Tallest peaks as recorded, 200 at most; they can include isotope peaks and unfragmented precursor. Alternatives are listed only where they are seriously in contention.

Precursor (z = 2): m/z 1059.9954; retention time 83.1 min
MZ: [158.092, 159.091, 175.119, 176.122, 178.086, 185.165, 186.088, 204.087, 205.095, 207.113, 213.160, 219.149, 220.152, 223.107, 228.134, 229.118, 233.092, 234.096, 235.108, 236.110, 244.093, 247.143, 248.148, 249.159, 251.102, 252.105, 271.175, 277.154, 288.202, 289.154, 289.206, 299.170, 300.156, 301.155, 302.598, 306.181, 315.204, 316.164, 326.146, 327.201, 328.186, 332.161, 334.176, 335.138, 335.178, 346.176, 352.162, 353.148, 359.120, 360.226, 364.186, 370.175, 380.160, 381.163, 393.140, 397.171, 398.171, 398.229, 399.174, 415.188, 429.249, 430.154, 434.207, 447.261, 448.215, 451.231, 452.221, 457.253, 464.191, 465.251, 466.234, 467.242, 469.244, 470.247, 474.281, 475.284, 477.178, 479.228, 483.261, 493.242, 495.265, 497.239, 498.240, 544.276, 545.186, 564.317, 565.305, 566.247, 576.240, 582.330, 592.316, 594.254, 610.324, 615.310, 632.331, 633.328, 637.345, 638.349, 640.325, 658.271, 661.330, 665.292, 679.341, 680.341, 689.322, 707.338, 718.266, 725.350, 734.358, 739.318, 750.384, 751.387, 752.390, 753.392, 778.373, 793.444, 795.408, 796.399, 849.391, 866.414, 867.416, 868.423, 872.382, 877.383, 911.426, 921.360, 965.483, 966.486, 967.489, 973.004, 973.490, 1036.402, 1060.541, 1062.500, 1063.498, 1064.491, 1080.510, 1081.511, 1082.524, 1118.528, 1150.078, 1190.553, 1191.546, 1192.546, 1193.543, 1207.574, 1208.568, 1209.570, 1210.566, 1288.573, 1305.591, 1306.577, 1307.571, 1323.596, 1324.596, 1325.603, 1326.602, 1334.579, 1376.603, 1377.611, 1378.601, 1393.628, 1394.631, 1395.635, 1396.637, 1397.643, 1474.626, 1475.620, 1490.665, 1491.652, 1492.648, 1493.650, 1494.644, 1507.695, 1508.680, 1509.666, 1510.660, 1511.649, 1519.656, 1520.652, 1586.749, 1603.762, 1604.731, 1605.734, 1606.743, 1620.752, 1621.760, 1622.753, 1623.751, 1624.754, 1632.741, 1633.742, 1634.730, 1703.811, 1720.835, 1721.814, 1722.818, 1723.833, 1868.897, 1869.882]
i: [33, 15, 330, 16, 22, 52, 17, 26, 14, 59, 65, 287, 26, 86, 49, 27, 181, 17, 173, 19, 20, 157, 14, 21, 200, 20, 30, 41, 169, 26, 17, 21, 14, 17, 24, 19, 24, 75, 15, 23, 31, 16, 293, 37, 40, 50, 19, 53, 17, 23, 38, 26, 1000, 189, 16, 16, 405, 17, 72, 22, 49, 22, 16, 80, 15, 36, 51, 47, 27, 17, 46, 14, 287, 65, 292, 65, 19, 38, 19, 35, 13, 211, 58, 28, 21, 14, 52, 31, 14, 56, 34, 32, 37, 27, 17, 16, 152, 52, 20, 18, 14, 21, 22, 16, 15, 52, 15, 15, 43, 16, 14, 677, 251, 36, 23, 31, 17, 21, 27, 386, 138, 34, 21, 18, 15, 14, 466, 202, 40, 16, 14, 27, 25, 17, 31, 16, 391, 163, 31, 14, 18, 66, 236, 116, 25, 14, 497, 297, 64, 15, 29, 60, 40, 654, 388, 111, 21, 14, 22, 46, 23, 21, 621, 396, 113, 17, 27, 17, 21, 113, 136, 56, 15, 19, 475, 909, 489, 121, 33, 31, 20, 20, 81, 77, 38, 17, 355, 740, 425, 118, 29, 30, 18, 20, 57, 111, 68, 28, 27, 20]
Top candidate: YSFVLN[Deamidated]ADQDVDNYWIR [medium, 65%]; YSFVLNADQDVDNYWIR picked at isotope +1 [very low, 30%]
Deamidation and a 13C precursor both add about 1 Da.
Identified fragments (best match): y1-NH3 = 158.092 | immonium W = 159.091 | y1 = 175.119 | y1 iso1 = 176.122 | internal VL-CO = 185.165 | internal SF-CO = 207.113 | internal VL = 213.160 | internal FV-CO = 219.149 | internal FV-CO iso1 = 220.152 | a2 = 223.107 | internal LN[Deamidated] = 229.118 | b2-H2O = 233.092 | b2-H2O iso1 = 234.096 | internal SF = 235.108 | internal SF iso1 = 236.110 | internal DQ = 244.093 | internal FV = 247.143 | internal FV iso1 = 248.148 | b2 = 251.102 | b2 iso1 = 252.105 | y2-NH3 = 271.175 | y2 = 288.202 | y2 iso1 = 289.206 | internal LN[Deamidated]A = 300.156 | internal SFV-H2O = 316.164 | internal VLN[Deamidated] = 328.186 | internal SFV = 334.176 | internal SFV iso1 = 335.178 | internal DQD = 359.120 | internal FVL = 360.226 | a3 = 370.175 | b3-H2O = 380.160 | b3-H2O iso1 = 381.163 | internal DNY = 393.140 | b3 = 398.171 | b3 iso1 = 399.174 | internal LN[Deamidated]AD = 415.188 | internal N[Deamidated]ADQ = 430.154 | internal SFVL = 447.261 | y3-NH3 = 457.253 | internal NYW = 464.191 | a4 = 469.244 | a4 iso1 = 470.247 | y3 = 474.281 | y3 iso1 = 475.284 | b4-H2O = 479.228 | b4 = 497.239 | b4 iso1 = 498.240 | a5 = 582.330 | b5-H2O = 592.316 | b5 = 610.324 | y4 = 637.345 | y4 iso1 = 638.349 | b6-H2O = 707.338 | b6 = 725.350 | y5-NH3 = 734.358 | y5 = 751.387 | y5 iso1 = 752.390 | y5 iso2 = 753.392 | b7-H2O = 778.373 | y6-NH3 = 849.391 | y6 = 866.414 | y6 iso1 = 867.416 | y6 iso2 = 868.423 | y7 = 965.483 | y7 iso1 = 966.486 | y7 iso2 = 967.489 | y8-H2O = 1062.500 | y8 = 1080.510 | y8 iso1 = 1081.511 | y8 iso2 = 1082.524 | y9-H2O = 1190.553 | y9-NH3 = 1191.546 | y9-NH3 iso1 = 1192.546 | y9-NH3 iso2 = 1193.543 | y9 = 1208.568 | y9 iso1 = 1209.570 | y9 iso2 = 1210.566 | y10-H2O = 1305.591 | y10-NH3 = 1306.577 | y10-NH3 iso1 = 1307.571 | y10 = 1323.596 | y10 iso1 = 1324.596 | y10 iso2 = 1325.603 | y10 iso3 = 1326.602 | y11-NH3 = 1377.611 | y11-NH3 iso1 = 1378.601 | y11 = 1394.631 | y11 iso1 = 1395.635 | y11 iso2 = 1396.637 | y11 iso3 = 1397.643 | y12-H2O = 1491.652 | y12-H2O iso1 = 1492.648 | y12-H2O iso2 = 1493.650 | y12-H2O iso3 = 1494.644 | y12 = 1509.666 | y12 iso1 = 1510.660 | y12 iso2 = 1511.649 | y13-H2O = 1604.731 | y13-H2O iso1 = 1605.734 | y13-H2O iso2 = 1606.743 | y13 = 1622.753 | y13 iso1 = 1623.751 | y13 iso2 = 1624.754 | y14-H2O = 1703.811 | y14 = 1721.814 | y14 iso1 = 1722.818 | y14 iso2 = 1723.833

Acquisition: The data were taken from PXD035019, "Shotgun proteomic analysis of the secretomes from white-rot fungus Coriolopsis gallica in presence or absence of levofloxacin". The material is from Coriolopsis gallica. Conditions of this sample: strain: CLBE55 (BRFM 3473); material: culture supernatant (secretome); medium: M7 medium with 300 µM CuSO4. Cleaved with trypsin. Mass spectrometer: Q Exactive HF.